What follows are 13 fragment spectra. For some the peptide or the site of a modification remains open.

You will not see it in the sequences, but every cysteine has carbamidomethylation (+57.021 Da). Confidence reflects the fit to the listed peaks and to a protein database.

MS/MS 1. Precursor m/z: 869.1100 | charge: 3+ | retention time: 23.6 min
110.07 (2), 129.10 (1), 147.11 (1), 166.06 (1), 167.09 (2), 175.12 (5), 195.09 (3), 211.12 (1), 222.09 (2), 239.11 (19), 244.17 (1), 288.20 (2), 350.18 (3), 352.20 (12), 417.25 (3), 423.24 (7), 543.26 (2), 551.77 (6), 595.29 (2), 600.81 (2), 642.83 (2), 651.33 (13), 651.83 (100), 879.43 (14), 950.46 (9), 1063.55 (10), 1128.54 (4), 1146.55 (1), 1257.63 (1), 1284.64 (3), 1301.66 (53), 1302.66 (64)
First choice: [Carbamyl]-DRARAHVDALRTHLAPYSDELR
Conf.: 90%
Could also be: n/a
Annotation: 175.12 y(1)+, 288.20 y(2)+, 417.25 y(3)+, 879.43 y(7)+, 950.46 y(8)+, 1063.55 y(9)+, 600.81 y(10)++, 1301.66 y(11)+, 651.33 y(11)++, 1284.64 y(11)-NH3+, 352.20 int(THL), 423.24 int(THLA), 110.07 immonium H, 1302.66 y(11)+ M+1

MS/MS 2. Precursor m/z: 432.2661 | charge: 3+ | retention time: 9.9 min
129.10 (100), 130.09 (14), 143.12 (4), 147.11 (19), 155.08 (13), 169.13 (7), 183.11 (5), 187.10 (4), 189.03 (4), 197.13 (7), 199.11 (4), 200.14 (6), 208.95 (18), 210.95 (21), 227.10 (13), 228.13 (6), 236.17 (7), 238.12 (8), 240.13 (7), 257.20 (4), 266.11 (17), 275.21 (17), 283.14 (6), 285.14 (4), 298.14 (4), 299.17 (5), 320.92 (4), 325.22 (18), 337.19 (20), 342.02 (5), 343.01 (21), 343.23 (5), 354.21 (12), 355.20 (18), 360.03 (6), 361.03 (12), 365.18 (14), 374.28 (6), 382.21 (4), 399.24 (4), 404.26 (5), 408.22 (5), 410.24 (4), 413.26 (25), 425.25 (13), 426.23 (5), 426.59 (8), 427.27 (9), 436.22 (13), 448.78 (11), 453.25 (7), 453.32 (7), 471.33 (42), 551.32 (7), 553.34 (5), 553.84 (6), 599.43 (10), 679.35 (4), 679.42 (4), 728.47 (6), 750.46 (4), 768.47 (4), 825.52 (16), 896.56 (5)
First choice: [Carbamyl]-KQVAPEKPVKK
Conf.: 99%
Could also be: n/a
Annotation: 147.11 y(1)+, 275.21 y(2)+, 374.28 y(3)+, 471.33 y(4)+, 236.17 y(4)++, 599.43 y(5)+, 728.47 y(6)+, 825.52 y(7)+, 413.26 y(7)++, 896.56 y(8)+, 448.78 y(8)++, 399.24 b(3)+, 129.10 y(1)-H2O+, 130.09 y(1)-NH3+, 257.20 y(2)-H2O+, 453.32 y(4)-H2O+, 404.26 y(7)-H2O++, 553.34 y(10)-H2O++, 553.84 y(10)-NH3++, 283.14 b(2)-NH3+, 382.21 b(3)-NH3+, 453.25 b(4)-NH3+, 679.35 b(6)-NH3+, 426.59 precursor-NH3+++, 298.14 int(APE), 299.17 int(QVA), 325.22 int(KPV), 337.19 int(PEK-H2O), 355.20 int(PEK), 426.23 int(APEK), 551.32 int(PEKPV)

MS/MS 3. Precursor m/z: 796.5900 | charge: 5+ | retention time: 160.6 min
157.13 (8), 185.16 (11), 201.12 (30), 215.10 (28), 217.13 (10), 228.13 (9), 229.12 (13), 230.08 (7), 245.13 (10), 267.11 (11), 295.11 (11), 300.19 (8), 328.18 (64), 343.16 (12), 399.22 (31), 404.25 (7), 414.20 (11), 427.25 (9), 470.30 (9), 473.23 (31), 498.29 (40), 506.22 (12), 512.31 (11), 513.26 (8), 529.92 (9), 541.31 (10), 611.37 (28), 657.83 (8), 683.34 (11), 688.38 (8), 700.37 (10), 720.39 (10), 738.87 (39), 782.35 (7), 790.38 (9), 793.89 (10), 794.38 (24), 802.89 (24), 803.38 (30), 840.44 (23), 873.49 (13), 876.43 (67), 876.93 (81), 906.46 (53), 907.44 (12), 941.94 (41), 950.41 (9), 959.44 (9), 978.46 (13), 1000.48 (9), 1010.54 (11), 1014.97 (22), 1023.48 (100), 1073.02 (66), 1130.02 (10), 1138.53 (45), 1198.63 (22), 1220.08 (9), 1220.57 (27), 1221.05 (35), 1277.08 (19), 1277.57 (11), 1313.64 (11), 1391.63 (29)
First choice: VDIVAINDPFIDLNYMVYMFQYDSTHGKFHGTVK picked at isotope +1
Conf.: 55%
Could also be: VDIVAINDPFIDLN[Deamidated]YMVYMFQYDSTHGKFHGTVK (30%)
Annotation for the first candidate: 404.25 y(4)+, 541.31 y(5)+, 688.38 y(6)+, 873.49 y(8)+, 1010.54 y(9)+, 1198.63 y(11)+, 1313.64 y(12)+, 738.87 y(13)++, 802.89 y(14)++, 876.43 y(15)++, 941.94 y(16)++, 1023.48 y(17)++, 1073.02 y(18)++, 1138.53 y(19)++, 1220.08 y(20)++, 1277.08 y(21)++, 215.10 b(2)+, 328.18 b(3)+, 427.25 b(4)+, 498.29 b(5)+, 611.37 b(6)+, 840.44 b(8)+, 793.89 y(14)-H2O++, 794.38 y(14)-NH3++, 1014.97 y(17)-NH3++, 1130.02 y(19)-NH3++, 300.19 a(3)+, 470.30 a(5)+, 201.12 int(TV), 217.13 int(PF-CO), 228.13 int(IN), 229.12 int(DI), 230.08 int(ND), 245.13 int(PF), 267.11 int(YM-CO), 295.11 int(YM), 343.16 int(IND), 399.22 int(DIVA), 414.20 int(AIND), 473.23 int(DPFI), 506.22 int(DLNY), 700.37 int(PFIDLN), 876.93 y(15)++ M+1, 1220.57 y(20)++ M+1

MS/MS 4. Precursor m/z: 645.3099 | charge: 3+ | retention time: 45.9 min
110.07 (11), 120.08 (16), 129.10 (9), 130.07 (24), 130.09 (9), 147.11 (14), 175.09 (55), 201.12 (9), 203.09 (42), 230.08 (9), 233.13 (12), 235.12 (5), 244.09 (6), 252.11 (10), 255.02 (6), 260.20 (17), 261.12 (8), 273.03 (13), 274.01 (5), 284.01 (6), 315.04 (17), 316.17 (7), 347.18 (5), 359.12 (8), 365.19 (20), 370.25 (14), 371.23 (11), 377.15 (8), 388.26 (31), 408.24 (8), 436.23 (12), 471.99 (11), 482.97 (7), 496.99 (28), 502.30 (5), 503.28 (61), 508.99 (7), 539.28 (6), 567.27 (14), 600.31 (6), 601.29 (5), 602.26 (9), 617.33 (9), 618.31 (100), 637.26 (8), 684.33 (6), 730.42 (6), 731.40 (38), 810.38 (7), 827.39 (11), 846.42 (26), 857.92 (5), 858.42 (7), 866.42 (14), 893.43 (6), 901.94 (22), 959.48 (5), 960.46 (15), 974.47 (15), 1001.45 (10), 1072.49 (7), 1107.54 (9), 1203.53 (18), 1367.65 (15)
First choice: MALNHPYFNDLDN[Deamidated]QIK
Conf.: 98%
Could also be: n/a
Annotation: 147.11 y(1)+, 260.20 y(2)+, 388.26 y(3)+, 503.28 y(4)+, 618.31 y(5)+, 731.40 y(6)+, 846.42 y(7)+, 960.46 y(8)+, 1107.54 y(9)+, 1367.65 y(11)+, 684.33 y(11)++, 866.42 y(14)++, 901.94 y(15)++, 203.09 b(2)+, 316.17 b(3)+, 567.27 b(5)+, 827.39 b(7)+, 974.47 b(8)+, 1203.53 b(10)+, 602.26 b(10)++, 129.10 y(1)-H2O+, 130.09 y(1)-NH3+, 370.25 y(3)-H2O+, 371.23 y(3)-NH3+, 857.92 y(14)-NH3++, 893.43 y(15)-NH3++, 175.09 a(2)+, 539.28 a(5)+, 230.08 int(ND), 233.13 int(PY-CO), 235.12 int(HP), 244.09 int(N[Deamidated]Q), 252.11 int(NH), 261.12 int(PY), 359.12 int(DN[Deamidated]Q), 365.19 int(LNH), 377.15 int(FND), 436.23 int(ALNH), 637.26 int(PYFND), 110.07 immonium H, 120.08 immonium F, 858.42 y(14)-NH3++ M+1

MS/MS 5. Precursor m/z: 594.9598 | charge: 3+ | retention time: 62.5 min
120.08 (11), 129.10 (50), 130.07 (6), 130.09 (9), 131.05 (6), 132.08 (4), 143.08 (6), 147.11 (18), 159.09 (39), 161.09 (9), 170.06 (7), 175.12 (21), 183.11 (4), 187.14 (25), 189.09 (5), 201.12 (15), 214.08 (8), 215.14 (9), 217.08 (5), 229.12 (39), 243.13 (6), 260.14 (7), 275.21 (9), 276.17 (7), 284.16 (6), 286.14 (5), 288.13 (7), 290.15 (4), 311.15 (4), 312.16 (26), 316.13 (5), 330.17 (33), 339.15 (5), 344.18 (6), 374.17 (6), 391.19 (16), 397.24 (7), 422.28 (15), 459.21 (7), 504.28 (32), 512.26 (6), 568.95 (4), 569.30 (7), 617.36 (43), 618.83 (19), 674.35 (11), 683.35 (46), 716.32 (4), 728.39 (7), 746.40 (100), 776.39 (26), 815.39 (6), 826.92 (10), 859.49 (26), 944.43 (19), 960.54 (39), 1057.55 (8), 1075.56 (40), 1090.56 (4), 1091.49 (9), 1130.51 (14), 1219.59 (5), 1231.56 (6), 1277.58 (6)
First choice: [Carbamyl]-STWEVIRDSEDFKK
Conf.: 99%
Could also be: n/a
Annotation: 147.11 y(1)+, 275.21 y(2)+, 422.28 y(3)+, 569.30 y(9)++, 618.83 y(10)++, 683.35 y(11)++, 776.39 y(12)++, 826.92 y(13)++, 131.05 b(1)+, 129.10 y(1)-H2O+, 130.09 y(1)-NH3+, 674.35 y(11)-H2O++, 214.08 b(2)-H2O+, 120.08 immonium F, 159.09 immonium W

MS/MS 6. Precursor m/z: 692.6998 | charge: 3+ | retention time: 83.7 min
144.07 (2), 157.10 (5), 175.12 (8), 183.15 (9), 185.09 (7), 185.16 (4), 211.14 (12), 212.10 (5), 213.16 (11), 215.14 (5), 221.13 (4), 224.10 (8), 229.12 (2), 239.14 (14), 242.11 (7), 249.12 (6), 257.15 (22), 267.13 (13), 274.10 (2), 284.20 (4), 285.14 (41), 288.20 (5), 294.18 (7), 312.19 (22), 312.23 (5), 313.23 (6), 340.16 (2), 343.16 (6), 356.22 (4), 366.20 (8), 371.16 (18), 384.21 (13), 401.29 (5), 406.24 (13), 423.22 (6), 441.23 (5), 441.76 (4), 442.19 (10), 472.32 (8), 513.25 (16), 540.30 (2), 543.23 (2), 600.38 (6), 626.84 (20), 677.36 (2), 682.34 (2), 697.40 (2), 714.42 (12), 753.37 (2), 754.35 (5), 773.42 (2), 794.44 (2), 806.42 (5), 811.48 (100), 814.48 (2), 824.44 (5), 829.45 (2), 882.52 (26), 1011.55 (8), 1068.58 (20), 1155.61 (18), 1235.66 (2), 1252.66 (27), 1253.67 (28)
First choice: [Acetyl]-ELVEPLTPSGEAPNQALLR
Conf.: 99%
Could also be: n/a
Annotation: 175.12 y(1)+, 288.20 y(2)+, 401.29 y(3)+, 472.32 y(4)+, 600.38 y(5)+, 714.42 y(6)+, 811.48 y(7)+, 406.24 y(7)++, 882.52 y(8)+, 441.76 y(8)++, 1011.55 y(9)+, 1068.58 y(10)+, 1155.61 y(11)+, 1252.66 y(12)+, 626.84 y(12)++, 677.36 y(13)++, 285.14 b(2)+, 384.21 b(3)+, 513.25 b(4)+, 824.44 b(7)+, 697.40 y(6)-NH3+, 794.44 y(7)-NH3+, 773.42 y(15)-H2O++, 267.13 b(2)-H2O+, 366.20 b(3)-H2O+, 806.42 b(7)-H2O+, 144.07 a(1)+, 257.15 a(2)+, 356.22 a(3)+, 157.10 int(PS-CO), 183.15 int(PL-CO), 185.09 int(PS), 185.16 int(LV-CO), 211.14 int(PL), 212.10 int(PN), 213.16 int(LV), 215.14 int(LT), 224.10 int(PSG-H2O), 229.12 int(VE), 242.11 int(PSG), 274.10 int(SGE), 294.18 int(PLT-H2O), 312.19 int(PLT), 340.16 int(PNQ), 343.16 int(TPSG), 371.16 int(PSGE), 441.23 int(EPLT), 442.19 int(PSGEA), 1253.67 y(12)+ M+1

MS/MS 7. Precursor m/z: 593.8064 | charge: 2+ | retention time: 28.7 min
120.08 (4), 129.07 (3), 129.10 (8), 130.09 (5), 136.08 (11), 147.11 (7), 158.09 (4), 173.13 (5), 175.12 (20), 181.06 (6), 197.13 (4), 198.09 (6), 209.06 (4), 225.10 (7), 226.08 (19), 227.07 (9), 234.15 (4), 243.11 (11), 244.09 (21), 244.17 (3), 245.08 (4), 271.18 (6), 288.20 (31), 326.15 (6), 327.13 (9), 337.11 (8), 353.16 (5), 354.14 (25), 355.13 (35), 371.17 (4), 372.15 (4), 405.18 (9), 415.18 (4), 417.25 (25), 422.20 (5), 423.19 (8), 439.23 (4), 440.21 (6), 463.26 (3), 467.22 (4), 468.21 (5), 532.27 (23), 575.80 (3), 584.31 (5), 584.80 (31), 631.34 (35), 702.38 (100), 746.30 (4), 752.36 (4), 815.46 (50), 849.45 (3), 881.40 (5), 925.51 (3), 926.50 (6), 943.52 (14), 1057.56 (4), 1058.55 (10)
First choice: QN[Deamidated]QIAVDEIR
Conf.: 85%
Could also be: Q[Deamidated]NQIAVDEIR (15%)
Annotation for the first candidate: 175.12 y(1)+, 288.20 y(2)+, 417.25 y(3)+, 532.27 y(4)+, 631.34 y(5)+, 702.38 y(6)+, 815.46 y(7)+, 943.52 y(8)+, 1058.55 y(9)+, 244.09 b(2)+, 372.15 b(3)+, 158.09 y(1)-NH3+, 271.18 y(2)-NH3+, 925.51 y(8)-H2O+, 926.50 y(8)-NH3+, 463.26 y(8)-H2O++, 226.08 b(2)-H2O+, 227.07 b(2)-NH3+, 354.14 b(3)-H2O+, 355.13 b(3)-NH3+, 467.22 b(4)-H2O+, 468.21 b(4)-NH3+, 752.36 b(7)-H2O+, 881.40 b(8)-H2O+, 584.80 precursor-H2O++, 245.08 int(DE), 415.18 int(AVDE)

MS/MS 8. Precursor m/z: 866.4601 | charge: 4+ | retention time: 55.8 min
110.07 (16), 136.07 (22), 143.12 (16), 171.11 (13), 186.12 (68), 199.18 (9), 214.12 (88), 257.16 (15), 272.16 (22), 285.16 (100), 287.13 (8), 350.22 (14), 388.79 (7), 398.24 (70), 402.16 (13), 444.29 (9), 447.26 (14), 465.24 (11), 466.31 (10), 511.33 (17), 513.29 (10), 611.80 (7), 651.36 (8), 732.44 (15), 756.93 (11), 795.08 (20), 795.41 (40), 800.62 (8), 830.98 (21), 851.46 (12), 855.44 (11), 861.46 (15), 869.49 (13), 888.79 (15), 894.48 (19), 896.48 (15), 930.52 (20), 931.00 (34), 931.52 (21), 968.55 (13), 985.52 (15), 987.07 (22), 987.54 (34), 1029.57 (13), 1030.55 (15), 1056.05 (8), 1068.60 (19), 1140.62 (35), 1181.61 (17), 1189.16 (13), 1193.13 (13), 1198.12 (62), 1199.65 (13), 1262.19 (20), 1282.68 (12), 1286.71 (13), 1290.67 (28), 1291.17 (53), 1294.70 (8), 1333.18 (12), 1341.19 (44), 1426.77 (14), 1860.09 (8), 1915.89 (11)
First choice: NVALITGITGQDGSYLAEFLLEKGYEVHGIVR
Conf.: 90%
Could also be: n/a
Annotation: 444.29 y(4)+, 1286.71 y(11)+, 756.93 y(13)++, 930.52 y(16)++, 1140.62 y(20)++, 1198.12 y(21)++, 1290.67 y(23)++, 1341.19 y(24)++, 214.12 b(2)+, 285.16 b(3)+, 398.24 b(4)+, 511.33 b(5)+, 1068.60 b(11)+, 186.12 a(2)+, 257.16 a(3)+, 143.12 int(VA-CO), 171.11 int(VA), 272.16 int(ITG), 287.13 int(TGQ), 402.16 int(TGQD), 110.07 immonium H, 136.07 immonium Y, 1291.17 y(23)++ M+1

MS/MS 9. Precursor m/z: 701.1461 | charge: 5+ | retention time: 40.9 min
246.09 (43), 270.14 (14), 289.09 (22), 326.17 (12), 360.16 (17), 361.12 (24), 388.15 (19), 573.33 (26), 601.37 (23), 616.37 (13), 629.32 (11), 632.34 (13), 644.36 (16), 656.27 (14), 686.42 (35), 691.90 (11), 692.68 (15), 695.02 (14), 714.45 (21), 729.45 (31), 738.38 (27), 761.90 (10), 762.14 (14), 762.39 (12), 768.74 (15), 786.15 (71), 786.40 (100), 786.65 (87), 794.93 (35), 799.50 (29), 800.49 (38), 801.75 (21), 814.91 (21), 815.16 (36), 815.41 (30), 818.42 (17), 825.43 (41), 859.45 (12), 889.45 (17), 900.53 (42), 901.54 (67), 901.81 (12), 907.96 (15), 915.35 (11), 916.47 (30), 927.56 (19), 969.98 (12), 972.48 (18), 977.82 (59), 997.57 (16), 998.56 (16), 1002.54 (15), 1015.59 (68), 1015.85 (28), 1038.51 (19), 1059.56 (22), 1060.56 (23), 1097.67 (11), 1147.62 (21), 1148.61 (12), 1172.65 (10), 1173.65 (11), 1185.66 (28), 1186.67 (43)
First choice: NMDPLNDN[Deamidated]IATLLHQSSDKFVSELWKDVDR
Conf.: 50%
Could also be: NMDPLN[Deamidated]DNIATLLHQSSDKFVSELWKDVDR (40%)
Annotation for the first candidate: 632.34 y(5)+, 818.42 y(6)+, 969.98 y(16)++, 1038.51 y(17)++, 692.68 y(17)+++, 801.75 y(20)+++, 825.43 y(21)+++, 977.82 y(25)+++, 246.09 b(2)+, 361.12 b(3)+, 915.35 b(8)+

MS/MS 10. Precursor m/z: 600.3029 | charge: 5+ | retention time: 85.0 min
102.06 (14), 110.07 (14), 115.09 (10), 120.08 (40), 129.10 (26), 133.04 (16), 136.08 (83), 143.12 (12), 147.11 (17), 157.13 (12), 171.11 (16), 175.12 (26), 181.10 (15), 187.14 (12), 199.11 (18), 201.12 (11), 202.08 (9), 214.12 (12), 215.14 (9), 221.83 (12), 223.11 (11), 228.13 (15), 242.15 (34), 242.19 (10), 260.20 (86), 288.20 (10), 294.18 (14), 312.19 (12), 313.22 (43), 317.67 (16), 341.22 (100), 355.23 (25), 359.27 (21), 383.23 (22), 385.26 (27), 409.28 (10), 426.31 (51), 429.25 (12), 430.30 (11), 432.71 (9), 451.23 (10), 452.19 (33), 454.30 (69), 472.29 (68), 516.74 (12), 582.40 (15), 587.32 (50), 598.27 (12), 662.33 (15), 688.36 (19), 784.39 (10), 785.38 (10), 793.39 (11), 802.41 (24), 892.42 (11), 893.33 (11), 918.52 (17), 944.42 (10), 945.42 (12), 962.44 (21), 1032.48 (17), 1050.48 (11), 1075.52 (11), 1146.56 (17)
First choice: ADHQPLTEASYVNLPTIALCNTDSPLR picked at isotope +1
Conf.: 90%
Could also be: n/a
Annotation: 175.12 y(1)+, 288.20 y(2)+, 385.26 y(3)+, 472.29 y(4)+, 587.32 y(5)+, 688.36 y(6)+, 802.41 y(7)+, 962.44 y(8)+, 1075.52 y(9)+, 1146.56 y(10)+, 452.19 b(4)+, 662.33 b(6)+, 892.42 b(8)+, 1050.48 b(10)+, 228.13 y(4)-NH3++, 784.39 y(7)-H2O+, 785.38 y(7)-NH3+, 944.42 y(8)-H2O+, 945.42 y(8)-NH3+, 1032.48 b(10)-H2O+, 516.74 b(10)-H2O++, 598.27 b(11)-H2O++, 294.18 int(PLT-H2O), 312.19 int(PLT), 383.23 int(PTIA), 102.06 immonium E, 110.07 immonium H, 133.04 immonium C(cam), 136.08 immonium Y

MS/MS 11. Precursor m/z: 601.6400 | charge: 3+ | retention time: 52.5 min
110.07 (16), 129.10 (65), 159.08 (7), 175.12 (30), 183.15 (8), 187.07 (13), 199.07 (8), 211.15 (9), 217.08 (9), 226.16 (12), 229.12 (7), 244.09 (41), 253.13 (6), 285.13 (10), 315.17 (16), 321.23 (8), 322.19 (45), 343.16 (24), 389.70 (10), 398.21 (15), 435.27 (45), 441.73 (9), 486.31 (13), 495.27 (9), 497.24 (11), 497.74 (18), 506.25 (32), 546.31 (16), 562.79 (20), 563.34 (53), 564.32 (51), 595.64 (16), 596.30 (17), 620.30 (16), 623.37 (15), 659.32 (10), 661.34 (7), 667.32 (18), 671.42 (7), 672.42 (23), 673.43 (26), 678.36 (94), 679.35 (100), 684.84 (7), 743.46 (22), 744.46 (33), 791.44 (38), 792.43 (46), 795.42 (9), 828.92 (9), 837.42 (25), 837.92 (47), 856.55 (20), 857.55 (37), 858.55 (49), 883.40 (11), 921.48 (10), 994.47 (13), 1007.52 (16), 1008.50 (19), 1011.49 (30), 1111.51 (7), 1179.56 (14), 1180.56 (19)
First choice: KPLFHGDSEIDQ[Deamidated]LFR
Conf.: 99%
Could also be: n/a
Annotation: 175.12 y(1)+, 322.19 y(2)+, 435.27 y(3)+, 564.32 y(4)+, 679.35 y(5)+, 792.43 y(6)+, 921.48 y(7)+, 1008.50 y(8)+, 1180.56 y(10)+, 659.32 y(11)++, 837.92 y(14)++, 226.16 b(2)+, 486.31 b(4)+, 623.37 b(5)+, 795.42 b(7)+, 398.21 b(7)++, 441.73 b(8)++, 1011.49 b(9)+, 506.25 b(9)++, 562.79 b(10)++, 620.30 b(11)++, 684.84 b(12)++, 546.31 y(4)-H2O+, 661.34 y(5)-H2O+, 828.92 y(14)-H2O++, 321.23 b(3)-H2O+, 389.70 b(7)-NH3++, 994.47 b(9)-NH3+, 497.24 b(9)-H2O++, 497.74 b(9)-NH3++, 595.64 precursor-H2O+++, 183.15 int(PL-CO), 199.07 int(SE-H2O), 211.15 int(PL), 217.08 int(SE), 229.12 int(ID), 285.13 int(FH), 495.27 int(PLFH), 667.32 int(PLFHGD), 110.07 immonium H

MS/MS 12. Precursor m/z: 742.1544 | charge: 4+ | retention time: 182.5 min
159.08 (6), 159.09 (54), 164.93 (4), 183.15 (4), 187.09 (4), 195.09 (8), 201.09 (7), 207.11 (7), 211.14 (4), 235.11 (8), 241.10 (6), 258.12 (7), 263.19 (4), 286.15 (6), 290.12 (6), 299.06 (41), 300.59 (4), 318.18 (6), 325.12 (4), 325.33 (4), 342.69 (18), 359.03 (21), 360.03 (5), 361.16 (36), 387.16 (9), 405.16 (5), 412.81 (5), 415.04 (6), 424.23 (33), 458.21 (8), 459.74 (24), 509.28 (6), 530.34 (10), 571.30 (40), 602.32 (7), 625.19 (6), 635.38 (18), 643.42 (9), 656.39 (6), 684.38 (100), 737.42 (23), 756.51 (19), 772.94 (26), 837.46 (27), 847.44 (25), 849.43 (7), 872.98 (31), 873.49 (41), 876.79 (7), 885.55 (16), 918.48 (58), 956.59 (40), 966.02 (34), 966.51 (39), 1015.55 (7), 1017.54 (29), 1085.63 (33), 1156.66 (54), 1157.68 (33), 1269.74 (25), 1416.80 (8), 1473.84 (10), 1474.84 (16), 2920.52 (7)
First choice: [Acetyl]-GHAAPILYAVWAEAGFLAEAELLNLRK
Conf.: 99%
Could also be: n/a
Annotation: 530.34 y(4)+, 643.42 y(5)+, 756.51 y(6)+, 885.55 y(7)+, 956.59 y(8)+, 1085.63 y(9)+, 1156.66 y(10)+, 1269.74 y(11)+, 635.38 y(11)++, 1416.80 y(12)+, 1473.84 y(13)+, 737.42 y(13)++, 772.94 y(14)++, 837.46 y(15)++, 872.98 y(16)++, 966.02 y(17)++, 1015.55 y(18)++, 290.12 b(3)-H2O+, 361.16 b(4)-H2O+, 458.21 b(5)-H2O+, 571.30 b(6)-H2O+, 286.15 b(6)-H2O++, 684.38 b(7)-H2O+, 342.69 b(7)-H2O++, 847.44 b(8)-H2O+, 424.23 b(8)-H2O++, 918.48 b(9)-H2O+, 459.74 b(9)-H2O++, 1017.54 b(10)-H2O+, 509.28 b(10)-H2O++, 602.32 b(11)-H2O++, 183.15 int(PI-CO), 201.09 int(AE), 207.11 int(YA-CO), 211.14 int(PI), 235.11 int(YA), 258.12 int(WA), 318.18 int(GFL), 387.16 int(WAE), 159.09 immonium W, 873.49 y(16)++ M+1, 1474.84 y(13)+ M+1

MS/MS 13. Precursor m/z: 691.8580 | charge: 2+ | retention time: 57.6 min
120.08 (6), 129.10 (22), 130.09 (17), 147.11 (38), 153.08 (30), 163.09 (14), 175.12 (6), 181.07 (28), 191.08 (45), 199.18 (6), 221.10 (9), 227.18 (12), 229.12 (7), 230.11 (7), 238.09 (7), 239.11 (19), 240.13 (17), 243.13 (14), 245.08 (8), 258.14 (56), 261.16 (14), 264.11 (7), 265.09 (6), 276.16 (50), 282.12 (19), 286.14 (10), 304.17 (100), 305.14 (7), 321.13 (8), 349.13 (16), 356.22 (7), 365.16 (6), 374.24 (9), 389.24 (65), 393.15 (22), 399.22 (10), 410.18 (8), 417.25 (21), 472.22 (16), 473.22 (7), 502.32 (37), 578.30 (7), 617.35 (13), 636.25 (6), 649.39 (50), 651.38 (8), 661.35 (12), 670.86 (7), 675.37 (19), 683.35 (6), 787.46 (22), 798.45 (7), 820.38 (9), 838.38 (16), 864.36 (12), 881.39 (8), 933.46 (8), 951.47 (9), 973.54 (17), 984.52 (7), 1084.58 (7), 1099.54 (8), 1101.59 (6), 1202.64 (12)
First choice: [Carbamyl]-HTQWGIDILEK
Conf.: 99%
Could also be: n/a
Annotation: 147.11 y(1)+, 276.16 y(2)+, 389.24 y(3)+, 502.32 y(4)+, 617.35 y(5)+, 787.46 y(7)+, 973.54 y(8)+, 1101.59 y(9)+, 1202.64 y(10)+, 181.07 b(1)+, 282.12 b(2)+, 410.18 b(3)+, 881.39 b(7)+, 129.10 y(1)-H2O+, 130.09 y(1)-NH3+, 258.14 y(2)-H2O+, 1084.58 y(9)-NH3+, 264.11 b(2)-H2O+, 393.15 b(3)-NH3+, 636.25 b(5)-NH3+, 864.36 b(7)-NH3+, 153.08 a(1)+, 199.18 int(IL-CO), 227.18 int(IL), 229.12 int(ID), 230.11 int(TQ), 243.13 int(LE), 286.14 int(GID), 356.22 int(ILE), 399.22 int(GIDI), 472.22 int(WGID), 473.22 int(TQWG)

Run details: The sample under study is from Homo sapiens. The protease used was trypsin. MS2 fragmentation method: HCD.